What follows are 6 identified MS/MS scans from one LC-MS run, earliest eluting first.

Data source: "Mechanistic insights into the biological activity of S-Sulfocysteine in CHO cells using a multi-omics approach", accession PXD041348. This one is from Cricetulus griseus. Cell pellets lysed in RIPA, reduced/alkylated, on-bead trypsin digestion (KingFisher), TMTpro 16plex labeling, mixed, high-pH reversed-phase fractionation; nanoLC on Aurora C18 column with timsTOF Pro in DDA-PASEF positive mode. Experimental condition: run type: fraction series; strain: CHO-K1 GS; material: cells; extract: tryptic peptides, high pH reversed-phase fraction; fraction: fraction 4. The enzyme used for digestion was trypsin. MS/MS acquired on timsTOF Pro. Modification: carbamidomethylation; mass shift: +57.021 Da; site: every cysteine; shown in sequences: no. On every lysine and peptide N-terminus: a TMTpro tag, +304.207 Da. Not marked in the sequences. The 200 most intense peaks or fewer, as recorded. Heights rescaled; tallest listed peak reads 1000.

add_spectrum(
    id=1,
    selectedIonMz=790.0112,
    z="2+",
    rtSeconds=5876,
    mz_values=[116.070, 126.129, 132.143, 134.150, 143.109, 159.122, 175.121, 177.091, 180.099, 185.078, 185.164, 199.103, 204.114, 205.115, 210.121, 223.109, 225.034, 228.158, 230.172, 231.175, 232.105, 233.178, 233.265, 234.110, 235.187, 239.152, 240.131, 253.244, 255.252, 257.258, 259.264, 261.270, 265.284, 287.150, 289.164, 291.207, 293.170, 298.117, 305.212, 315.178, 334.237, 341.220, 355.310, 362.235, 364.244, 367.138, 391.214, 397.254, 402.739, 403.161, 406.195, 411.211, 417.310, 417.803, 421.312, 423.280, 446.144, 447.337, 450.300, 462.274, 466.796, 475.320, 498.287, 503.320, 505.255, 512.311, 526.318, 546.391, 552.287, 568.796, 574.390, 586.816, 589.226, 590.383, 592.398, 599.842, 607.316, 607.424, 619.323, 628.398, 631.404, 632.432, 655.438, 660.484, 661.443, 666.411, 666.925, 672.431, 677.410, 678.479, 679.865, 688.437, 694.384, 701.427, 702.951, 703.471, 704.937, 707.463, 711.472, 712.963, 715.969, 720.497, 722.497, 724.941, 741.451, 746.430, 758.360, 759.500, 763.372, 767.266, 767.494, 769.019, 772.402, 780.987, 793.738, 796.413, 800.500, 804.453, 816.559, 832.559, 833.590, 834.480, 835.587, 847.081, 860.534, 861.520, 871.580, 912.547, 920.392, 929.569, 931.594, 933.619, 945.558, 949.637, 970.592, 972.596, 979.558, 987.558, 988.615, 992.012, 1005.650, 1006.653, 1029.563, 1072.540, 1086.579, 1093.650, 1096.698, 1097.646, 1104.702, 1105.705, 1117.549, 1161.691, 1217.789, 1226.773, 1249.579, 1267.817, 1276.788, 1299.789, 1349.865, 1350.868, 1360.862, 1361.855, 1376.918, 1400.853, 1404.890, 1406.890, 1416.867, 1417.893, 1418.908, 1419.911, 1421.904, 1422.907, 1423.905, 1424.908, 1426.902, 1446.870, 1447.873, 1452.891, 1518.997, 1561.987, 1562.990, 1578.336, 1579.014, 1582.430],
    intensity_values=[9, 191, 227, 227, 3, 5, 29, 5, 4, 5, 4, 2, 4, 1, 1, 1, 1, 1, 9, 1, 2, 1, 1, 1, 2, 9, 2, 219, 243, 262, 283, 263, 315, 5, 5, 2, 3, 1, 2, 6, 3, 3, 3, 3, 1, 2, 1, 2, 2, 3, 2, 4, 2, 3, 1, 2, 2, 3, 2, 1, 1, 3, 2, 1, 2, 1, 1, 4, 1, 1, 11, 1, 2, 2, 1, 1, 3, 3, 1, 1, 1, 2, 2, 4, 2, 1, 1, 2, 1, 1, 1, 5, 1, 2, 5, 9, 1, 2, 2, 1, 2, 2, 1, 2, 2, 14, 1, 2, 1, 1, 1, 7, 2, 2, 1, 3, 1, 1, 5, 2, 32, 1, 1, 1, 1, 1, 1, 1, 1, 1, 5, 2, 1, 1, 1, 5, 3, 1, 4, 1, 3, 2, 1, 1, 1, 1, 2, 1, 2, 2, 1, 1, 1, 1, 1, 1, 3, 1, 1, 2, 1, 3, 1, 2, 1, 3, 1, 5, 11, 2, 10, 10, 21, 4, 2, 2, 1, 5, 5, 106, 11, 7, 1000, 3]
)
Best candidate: GLVGDIIKR
Match probability: 0.90
Could also be: none
Mods: only the fixed ones
Elemental formula: C59[13C]14H129N15[15N]4O18
Error: -2.3 ppm
Explained intensity: 47%
Source protein: Nucleoside diphosphate kinase (LOC100765627, G3HBD3)
Taxon: Cricetulus griseus
Observed mass: 1578.008 Da
Explained peaks:
m/z 126.129: reporter
m/z 132.143: reporter
m/z 134.150: reporter
m/z 175.121: y1
m/z 305.212: tag ion
m/z 334.237: a1
m/z 362.235: b1
m/z 475.320: b2
m/z 503.320: y6^2
m/z 546.391: a3
m/z 574.390: b3
m/z 590.383: y2-17
m/z 607.424: y2
m/z 631.404: b4
m/z 702.951: b8^2
m/z 703.471: y3-17
m/z 720.497: y3
m/z 746.430: b5
m/z 816.559: y4-17
m/z 833.590: y4
m/z 931.594: y5-17
m/z 972.596: b7
m/z 988.615: y6-17
m/z 1005.650: y6
m/z 1006.653: y6 13C
m/z 1104.702: y7
m/z 1105.705: y7 13C
m/z 1217.789: y8
m/z 1376.918: a8
m/z 1404.890: b8
m/z 1579.014: precursor

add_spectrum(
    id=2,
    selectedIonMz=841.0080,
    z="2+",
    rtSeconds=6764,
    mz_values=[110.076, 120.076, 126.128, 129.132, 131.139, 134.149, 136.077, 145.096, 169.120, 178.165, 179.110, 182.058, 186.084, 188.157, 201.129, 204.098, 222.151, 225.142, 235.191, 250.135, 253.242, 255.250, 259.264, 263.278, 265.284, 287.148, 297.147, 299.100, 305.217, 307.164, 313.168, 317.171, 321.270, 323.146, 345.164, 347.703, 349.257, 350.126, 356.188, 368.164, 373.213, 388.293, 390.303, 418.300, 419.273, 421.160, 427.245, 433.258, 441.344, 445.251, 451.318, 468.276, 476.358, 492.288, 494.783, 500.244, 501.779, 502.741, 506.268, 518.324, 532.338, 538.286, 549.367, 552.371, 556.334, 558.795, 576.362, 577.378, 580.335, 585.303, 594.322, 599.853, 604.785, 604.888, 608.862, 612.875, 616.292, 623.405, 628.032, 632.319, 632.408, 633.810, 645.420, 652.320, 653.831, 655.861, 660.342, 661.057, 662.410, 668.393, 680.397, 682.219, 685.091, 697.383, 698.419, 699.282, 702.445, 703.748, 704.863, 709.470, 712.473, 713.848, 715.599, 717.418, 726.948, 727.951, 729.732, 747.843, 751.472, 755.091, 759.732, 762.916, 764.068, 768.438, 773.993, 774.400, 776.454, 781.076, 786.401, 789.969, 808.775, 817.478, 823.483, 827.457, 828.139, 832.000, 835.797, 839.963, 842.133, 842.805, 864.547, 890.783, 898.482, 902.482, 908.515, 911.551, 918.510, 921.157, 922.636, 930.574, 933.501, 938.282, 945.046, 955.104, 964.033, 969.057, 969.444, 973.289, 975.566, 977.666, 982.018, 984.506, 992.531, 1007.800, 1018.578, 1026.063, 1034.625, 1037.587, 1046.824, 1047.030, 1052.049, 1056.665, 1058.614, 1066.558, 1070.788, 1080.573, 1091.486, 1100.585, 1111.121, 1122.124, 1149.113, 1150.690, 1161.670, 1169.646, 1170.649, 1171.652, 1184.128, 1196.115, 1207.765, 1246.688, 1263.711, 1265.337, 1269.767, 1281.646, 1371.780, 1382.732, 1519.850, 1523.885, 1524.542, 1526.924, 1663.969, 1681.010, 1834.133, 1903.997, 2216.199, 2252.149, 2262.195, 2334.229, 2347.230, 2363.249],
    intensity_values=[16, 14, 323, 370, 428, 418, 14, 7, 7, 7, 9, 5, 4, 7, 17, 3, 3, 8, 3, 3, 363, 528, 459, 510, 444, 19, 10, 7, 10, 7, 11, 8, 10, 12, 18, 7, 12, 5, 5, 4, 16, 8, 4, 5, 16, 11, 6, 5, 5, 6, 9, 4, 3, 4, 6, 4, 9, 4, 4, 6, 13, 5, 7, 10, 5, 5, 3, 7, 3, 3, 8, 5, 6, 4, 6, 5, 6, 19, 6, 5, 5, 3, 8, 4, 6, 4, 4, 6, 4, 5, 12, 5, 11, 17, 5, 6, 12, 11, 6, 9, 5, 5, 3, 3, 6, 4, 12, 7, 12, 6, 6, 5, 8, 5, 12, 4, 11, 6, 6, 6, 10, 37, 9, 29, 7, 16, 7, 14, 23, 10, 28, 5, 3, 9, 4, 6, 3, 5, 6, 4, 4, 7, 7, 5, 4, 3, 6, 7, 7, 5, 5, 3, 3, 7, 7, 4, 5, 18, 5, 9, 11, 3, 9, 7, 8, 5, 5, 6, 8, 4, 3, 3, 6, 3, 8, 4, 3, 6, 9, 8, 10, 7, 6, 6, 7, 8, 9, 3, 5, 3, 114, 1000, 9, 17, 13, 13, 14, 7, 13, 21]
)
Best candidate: LNIGDLQATK
Match probability: 0.90
Could also be: none
Mods: only the fixed ones
Elemental formula: C62[13C]14H131N15[15N]4O22
Error: -3.1 ppm
Explained intensity: 43%
Observed mass: 1680.001 Da
Explained peaks:
m/z 126.128: reporter
m/z 129.132: reporter
m/z 131.139: reporter
m/z 134.149: reporter
m/z 305.217: tag ion
m/z 390.303: a1
m/z 418.300: b1
m/z 451.318: y1
m/z 532.338: b2
m/z 552.371: y2
m/z 623.405: y3
m/z 645.420: b3
m/z 702.445: b4
m/z 751.472: y4
m/z 817.478: b5
m/z 832.000: precursor-18^2
m/z 864.547: y5
m/z 930.574: b6
m/z 1018.578: y7-18
m/z 1058.614: b7
m/z 1246.688: y9-17
m/z 1263.711: y9
m/z 1681.010: precursor

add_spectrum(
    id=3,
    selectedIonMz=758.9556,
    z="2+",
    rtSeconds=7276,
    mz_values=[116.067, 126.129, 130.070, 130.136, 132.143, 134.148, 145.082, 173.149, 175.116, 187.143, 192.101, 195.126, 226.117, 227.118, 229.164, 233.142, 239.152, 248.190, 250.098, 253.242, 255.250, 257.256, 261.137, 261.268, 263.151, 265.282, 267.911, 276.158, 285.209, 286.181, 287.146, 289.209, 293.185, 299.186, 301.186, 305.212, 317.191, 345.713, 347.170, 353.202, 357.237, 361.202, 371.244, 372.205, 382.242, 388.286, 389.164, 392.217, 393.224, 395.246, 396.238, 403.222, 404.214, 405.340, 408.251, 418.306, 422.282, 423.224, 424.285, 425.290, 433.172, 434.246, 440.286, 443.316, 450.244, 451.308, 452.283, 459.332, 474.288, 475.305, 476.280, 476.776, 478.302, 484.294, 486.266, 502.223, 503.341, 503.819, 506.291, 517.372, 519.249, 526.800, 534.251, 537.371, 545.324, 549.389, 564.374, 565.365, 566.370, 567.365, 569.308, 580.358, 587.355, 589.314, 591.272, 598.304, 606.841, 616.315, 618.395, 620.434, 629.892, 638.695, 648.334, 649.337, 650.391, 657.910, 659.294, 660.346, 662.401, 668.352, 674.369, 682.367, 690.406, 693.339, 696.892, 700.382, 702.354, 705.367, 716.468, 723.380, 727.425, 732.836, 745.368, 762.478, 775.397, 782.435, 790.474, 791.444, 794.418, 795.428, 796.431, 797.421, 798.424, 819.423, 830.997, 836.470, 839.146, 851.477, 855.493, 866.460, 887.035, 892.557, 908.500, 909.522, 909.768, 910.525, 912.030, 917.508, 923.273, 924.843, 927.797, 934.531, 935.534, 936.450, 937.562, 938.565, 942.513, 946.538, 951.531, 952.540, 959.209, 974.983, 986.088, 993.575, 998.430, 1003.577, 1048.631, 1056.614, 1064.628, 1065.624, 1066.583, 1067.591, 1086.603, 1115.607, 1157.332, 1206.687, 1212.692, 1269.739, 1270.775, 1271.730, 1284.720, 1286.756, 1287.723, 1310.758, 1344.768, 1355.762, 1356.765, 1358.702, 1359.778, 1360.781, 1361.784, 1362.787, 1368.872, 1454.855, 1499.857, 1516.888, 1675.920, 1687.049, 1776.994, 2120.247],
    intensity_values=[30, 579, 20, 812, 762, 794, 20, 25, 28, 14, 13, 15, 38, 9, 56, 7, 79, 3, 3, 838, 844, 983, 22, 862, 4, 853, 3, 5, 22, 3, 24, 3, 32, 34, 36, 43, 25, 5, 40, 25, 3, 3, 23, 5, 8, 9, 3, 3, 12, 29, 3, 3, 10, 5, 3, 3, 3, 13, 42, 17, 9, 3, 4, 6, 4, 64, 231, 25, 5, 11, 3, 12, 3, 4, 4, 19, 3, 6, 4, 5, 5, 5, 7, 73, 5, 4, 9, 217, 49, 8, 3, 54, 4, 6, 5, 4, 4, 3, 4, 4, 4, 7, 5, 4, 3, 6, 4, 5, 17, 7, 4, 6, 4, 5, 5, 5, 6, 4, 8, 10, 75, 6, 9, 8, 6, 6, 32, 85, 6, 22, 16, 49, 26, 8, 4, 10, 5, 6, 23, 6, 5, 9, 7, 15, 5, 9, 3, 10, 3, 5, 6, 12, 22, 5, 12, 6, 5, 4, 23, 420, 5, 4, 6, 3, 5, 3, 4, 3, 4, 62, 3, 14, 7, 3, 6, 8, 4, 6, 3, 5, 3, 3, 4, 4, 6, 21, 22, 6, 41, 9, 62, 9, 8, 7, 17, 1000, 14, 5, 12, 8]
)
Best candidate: FIPQFEK
Match probability: 0.95
Could also be: none
Mods: only the fixed ones
Elemental formula: C61[13C]14H115N11[15N]4O17
Error: +1.3 ppm
Explained intensity: 37%
Source protein: Tubulin tyrosine ligase-like family, member 12 (Ttll12, G3HXU0)
Taxon: Cricetulus griseus
Observed mass: 1515.897 Da
Explained peaks:
m/z 126.129: reporter
m/z 130.136: reporter
m/z 132.143: reporter
m/z 134.148: reporter
m/z 305.212: tag ion
m/z 424.285: a1
m/z 425.290: a1 13C
m/z 452.283: b1
m/z 476.776: y5^2
m/z 537.371: a2
m/z 565.365: b2
m/z 566.370: b2 13C
m/z 580.358: y2
m/z 727.425: y3
m/z 762.478: a4
m/z 790.474: b4
m/z 855.493: y4
m/z 934.531: y5-18
m/z 935.534: y5-17
m/z 937.562: b5
m/z 938.565: b5 13C
m/z 952.540: y5
m/z 1065.624: y6
m/z 1066.583: b6

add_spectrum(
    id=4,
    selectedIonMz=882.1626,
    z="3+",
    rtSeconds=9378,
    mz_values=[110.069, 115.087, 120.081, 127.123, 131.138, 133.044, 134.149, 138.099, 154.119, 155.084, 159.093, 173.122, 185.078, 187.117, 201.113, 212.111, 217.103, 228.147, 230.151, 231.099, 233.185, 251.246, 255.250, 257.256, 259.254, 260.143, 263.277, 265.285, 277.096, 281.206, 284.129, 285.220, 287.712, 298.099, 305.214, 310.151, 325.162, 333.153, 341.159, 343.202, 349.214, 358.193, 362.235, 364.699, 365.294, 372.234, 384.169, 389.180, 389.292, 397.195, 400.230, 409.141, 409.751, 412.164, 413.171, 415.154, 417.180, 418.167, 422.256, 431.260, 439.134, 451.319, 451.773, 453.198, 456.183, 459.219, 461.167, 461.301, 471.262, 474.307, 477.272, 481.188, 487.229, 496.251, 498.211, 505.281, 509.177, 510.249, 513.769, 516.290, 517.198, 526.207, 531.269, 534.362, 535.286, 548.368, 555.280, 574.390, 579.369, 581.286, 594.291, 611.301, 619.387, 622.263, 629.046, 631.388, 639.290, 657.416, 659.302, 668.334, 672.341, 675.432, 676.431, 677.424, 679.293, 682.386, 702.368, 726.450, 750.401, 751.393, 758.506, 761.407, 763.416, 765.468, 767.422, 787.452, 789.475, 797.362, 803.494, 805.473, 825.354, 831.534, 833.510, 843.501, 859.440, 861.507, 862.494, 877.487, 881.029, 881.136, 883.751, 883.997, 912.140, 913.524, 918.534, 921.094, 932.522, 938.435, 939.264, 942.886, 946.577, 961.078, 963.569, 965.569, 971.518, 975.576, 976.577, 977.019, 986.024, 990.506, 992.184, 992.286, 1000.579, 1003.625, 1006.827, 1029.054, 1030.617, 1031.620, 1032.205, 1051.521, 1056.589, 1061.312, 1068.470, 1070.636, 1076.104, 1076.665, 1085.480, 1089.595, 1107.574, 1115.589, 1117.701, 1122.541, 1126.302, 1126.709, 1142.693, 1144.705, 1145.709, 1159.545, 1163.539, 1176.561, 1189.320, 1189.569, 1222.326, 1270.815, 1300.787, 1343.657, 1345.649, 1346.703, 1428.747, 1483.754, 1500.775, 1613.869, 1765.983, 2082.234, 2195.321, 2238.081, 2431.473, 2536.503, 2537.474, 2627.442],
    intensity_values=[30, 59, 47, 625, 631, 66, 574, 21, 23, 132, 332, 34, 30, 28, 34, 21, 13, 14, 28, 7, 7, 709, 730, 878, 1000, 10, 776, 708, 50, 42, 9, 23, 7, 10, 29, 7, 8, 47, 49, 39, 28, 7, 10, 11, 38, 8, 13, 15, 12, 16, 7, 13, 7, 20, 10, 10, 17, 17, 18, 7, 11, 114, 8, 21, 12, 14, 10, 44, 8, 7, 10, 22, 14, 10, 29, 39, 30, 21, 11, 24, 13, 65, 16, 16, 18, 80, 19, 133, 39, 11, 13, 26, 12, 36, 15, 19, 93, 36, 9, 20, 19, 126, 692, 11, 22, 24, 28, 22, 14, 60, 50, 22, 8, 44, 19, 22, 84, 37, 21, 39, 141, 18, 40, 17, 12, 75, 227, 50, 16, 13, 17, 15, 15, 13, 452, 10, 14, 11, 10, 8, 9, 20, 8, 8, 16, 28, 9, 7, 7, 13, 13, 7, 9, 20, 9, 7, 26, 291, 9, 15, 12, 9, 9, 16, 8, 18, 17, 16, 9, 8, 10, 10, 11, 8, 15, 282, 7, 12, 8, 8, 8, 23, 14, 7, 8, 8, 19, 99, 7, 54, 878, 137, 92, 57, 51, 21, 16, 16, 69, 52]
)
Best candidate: GVITWGLLPGPCNLGEPQK
Match probability: 0.99
Could also be: none
Mods: only the fixed ones
Elemental formula: C108[13C]14H196N26[15N]4O32S
Error: -1.7 ppm
Explained intensity: 43%
Observed mass: 2643.466 Da
Explained peaks:
m/z 127.123: reporter
m/z 131.138: reporter
m/z 133.044: immonium C(cam)
m/z 134.149: reporter
m/z 159.093: immonium W
m/z 305.214: tag ion
m/z 362.235: b1
m/z 412.164: PGPC internal
m/z 413.171: PGPC internal 13C
m/z 451.319: y1
m/z 461.301: b2
m/z 526.207: PGPCN internal
m/z 574.390: b3
m/z 639.290: PGPCNL internal
m/z 675.432: b4
m/z 676.431: y3
m/z 702.368: y10^2
m/z 805.473: y4
m/z 843.501: b5-18
m/z 861.507: b5
m/z 862.494: y5
m/z 918.534: b6
m/z 975.576: y6
m/z 976.577: y6 13C
m/z 977.019: y15-17^2
m/z 1003.625: a7
m/z 1031.620: b7
m/z 1144.705: b8
m/z 1145.709: b8 13C
m/z 1346.703: y9
m/z 1483.754: y11-17
m/z 1500.775: y11
m/z 1613.869: y12

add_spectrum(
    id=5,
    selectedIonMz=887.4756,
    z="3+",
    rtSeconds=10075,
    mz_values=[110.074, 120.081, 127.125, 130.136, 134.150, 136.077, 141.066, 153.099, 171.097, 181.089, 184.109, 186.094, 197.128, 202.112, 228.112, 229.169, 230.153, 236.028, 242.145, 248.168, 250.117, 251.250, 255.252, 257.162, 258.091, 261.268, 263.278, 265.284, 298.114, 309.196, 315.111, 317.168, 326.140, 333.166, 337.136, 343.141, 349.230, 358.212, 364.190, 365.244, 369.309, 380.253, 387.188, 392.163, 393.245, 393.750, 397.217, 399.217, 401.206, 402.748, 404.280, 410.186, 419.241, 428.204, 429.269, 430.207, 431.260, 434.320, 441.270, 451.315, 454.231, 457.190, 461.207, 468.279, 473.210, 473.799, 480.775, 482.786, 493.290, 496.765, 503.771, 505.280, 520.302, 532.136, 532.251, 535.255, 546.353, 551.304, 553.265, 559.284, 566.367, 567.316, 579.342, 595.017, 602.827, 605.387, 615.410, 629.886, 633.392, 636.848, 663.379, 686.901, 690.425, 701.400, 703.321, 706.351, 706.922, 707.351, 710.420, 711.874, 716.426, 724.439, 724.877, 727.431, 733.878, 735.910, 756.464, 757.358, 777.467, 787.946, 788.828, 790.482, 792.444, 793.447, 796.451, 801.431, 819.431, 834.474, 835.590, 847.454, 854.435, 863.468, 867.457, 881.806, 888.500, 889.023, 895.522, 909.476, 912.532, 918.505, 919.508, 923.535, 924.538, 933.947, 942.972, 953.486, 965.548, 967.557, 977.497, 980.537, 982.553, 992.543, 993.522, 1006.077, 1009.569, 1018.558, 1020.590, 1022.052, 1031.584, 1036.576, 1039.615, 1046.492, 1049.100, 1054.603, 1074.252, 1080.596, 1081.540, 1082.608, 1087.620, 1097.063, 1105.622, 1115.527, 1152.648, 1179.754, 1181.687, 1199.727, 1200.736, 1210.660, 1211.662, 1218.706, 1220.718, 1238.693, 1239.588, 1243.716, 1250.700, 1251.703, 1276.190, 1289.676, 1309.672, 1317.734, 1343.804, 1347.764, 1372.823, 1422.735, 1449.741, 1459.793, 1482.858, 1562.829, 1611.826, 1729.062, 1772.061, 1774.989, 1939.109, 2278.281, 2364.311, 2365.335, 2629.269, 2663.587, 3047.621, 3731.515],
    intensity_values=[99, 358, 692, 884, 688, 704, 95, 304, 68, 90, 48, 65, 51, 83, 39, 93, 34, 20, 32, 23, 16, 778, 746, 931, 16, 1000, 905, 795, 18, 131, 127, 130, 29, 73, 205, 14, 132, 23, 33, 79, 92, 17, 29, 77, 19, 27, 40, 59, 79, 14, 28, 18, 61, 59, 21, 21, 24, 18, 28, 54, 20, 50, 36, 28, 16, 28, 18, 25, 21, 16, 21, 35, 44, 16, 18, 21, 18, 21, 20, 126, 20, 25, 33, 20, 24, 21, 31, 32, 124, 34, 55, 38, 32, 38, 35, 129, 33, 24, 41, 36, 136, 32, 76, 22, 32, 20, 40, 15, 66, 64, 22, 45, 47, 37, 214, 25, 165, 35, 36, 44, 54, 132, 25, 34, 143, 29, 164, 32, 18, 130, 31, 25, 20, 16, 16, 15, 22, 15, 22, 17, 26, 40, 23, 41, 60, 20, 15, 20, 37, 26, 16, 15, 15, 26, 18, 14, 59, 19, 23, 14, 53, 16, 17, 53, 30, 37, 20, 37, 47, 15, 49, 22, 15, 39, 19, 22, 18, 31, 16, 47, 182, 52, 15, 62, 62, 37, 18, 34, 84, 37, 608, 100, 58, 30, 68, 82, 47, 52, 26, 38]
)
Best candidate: LQSYVNAGTPMYLVIFPEGTR
Match probability: 0.99
Could also be: none
Mods: only the fixed ones
Elemental formula: C116[13C]7H191N27[15N]2O34S
Error: +1.7 ppm
Explained intensity: 28%
Observed mass: 2659.405 Da
Explained peaks:
m/z 120.081: immonium F
m/z 127.125: reporter
m/z 130.136: reporter
m/z 134.150: reporter
m/z 136.077: immonium Y
m/z 546.353: b2
m/z 559.284: y5
m/z 605.387: a3
m/z 633.392: b3
m/z 706.351: y6
m/z 707.351: y6 13C
m/z 711.874: y12^2
m/z 796.451: b4
m/z 801.431: y7-18
m/z 819.431: y7
m/z 881.806: precursor-17^3
m/z 895.522: b5
m/z 918.505: y8
m/z 919.508: y8 13C
m/z 992.543: b6-17
m/z 1009.569: b6
m/z 1031.584: y9
m/z 1080.596: b7
m/z 1422.735: y12
m/z 1449.741: b11-17
m/z 1611.826: b12-18

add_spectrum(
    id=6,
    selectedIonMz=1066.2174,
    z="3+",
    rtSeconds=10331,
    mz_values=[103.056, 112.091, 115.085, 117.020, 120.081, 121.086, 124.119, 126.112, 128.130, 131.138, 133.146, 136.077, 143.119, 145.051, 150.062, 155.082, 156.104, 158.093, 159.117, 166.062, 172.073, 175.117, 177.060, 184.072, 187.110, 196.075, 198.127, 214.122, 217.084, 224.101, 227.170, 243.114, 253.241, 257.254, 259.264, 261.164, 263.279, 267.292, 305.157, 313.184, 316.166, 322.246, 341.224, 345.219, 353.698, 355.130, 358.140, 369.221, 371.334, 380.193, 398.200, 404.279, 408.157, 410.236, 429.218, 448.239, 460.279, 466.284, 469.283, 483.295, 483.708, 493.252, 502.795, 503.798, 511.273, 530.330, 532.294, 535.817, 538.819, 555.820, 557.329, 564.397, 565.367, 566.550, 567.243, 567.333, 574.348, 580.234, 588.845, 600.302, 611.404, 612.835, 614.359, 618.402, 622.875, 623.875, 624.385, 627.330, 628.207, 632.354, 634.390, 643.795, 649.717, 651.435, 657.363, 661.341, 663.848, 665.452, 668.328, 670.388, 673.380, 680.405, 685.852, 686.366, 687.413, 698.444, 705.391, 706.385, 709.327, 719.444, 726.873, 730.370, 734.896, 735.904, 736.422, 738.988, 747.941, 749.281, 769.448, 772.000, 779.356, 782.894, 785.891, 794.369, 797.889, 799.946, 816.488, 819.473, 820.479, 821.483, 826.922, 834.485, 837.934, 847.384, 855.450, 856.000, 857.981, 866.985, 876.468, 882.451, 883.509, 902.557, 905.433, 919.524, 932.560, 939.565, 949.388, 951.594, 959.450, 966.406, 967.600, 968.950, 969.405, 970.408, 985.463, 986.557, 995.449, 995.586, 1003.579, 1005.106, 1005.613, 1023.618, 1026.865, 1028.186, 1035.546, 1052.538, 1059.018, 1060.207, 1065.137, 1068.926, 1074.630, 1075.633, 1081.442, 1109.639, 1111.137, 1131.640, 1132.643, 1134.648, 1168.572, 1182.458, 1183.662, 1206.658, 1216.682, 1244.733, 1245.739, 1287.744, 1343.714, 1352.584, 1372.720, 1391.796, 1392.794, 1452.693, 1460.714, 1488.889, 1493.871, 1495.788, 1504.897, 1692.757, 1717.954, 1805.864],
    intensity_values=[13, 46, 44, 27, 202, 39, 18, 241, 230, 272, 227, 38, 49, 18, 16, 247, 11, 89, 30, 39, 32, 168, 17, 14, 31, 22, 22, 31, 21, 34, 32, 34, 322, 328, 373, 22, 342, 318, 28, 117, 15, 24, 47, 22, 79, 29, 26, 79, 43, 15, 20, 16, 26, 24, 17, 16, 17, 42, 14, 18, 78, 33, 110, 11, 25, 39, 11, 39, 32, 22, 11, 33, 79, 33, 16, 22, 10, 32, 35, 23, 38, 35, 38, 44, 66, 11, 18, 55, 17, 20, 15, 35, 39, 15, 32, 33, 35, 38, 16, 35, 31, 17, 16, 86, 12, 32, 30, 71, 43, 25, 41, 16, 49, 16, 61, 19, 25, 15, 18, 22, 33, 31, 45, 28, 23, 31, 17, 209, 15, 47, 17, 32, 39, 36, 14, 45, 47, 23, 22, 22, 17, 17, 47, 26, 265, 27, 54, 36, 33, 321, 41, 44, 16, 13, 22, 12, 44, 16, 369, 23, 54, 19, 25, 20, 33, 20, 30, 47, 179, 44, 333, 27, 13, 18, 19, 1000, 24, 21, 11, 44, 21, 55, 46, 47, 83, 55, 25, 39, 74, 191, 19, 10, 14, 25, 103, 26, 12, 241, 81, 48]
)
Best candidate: CLQILAAGLFLPGSVGITDPCESGNFR
Match probability: 0.99
Could also be: none
Mods: only the fixed ones
Elemental formula: C135[13C]7H227N35[15N]2O42S2
Error: -2.4 ppm
Explained intensity: 43%
Observed mass: 3195.630 Da
Explained peaks:
m/z 120.081: immonium F
m/z 121.086: immonium F 13C
m/z 128.130: reporter
m/z 131.138: reporter
m/z 133.146: reporter
m/z 155.082: PG internal
m/z 158.093: y1-17
m/z 172.073: GN internal
m/z 175.117: y1
m/z 305.157: y2-17
m/z 313.184: LAAG internal
m/z 398.200: PGSVG internal
m/z 483.708: y8^2
m/z 493.252: y4
m/z 706.385: b3
m/z 709.327: y6
m/z 819.473: b4
m/z 820.479: b4 13C
m/z 932.560: b5
m/z 949.388: y8-17
m/z 966.406: y8
m/z 986.557: b6-17
m/z 1003.579: b6
m/z 1060.207: precursor-18^3
m/z 1074.630: b7
m/z 1075.633: b7 13C
m/z 1081.442: y9
m/z 1131.640: b8
m/z 1132.643: b8 13C
m/z 1182.458: y10
m/z 1244.733: b9
m/z 1352.584: y12
m/z 1391.796: b10
m/z 1392.794: b10 13C
m/z 1504.897: b11
m/z 1692.757: y16
m/z 1805.864: y17